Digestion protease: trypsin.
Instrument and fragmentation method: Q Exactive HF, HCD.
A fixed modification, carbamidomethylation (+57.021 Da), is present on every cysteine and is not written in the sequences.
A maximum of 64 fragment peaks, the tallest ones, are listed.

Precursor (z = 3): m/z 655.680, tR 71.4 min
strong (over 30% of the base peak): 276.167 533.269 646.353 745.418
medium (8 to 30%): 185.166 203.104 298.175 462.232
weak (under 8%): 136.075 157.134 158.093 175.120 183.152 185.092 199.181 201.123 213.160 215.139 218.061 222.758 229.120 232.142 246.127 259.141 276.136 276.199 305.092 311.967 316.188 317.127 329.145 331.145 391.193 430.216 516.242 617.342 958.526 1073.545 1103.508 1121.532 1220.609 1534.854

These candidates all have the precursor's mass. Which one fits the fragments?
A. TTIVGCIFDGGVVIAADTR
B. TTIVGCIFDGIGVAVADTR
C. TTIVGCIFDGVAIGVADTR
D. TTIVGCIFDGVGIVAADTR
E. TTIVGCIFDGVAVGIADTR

A; TTIVGCIFDGGVVIAADTR.

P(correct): 0.99
Assignments:
276.167,y2
533.269,y5
646.353,y6
745.418,y7
462.232,y4
298.175,b3-18
185.166,IV-28 internal
203.104,b2
1220.609,b12
958.526,y10
316.188,b3
213.160,IV internal
175.120,y1
1073.545,y11
1103.508,b11-18
185.092,b2-18
158.093,y1-17
329.145,DGGV internal
218.061,GC internal
259.141,y2-17
391.193,y3
1121.532,b11
331.145,GCI internal
317.127,VGC internal
215.139,TI internal
516.242,y5-17
430.216,IVGC internal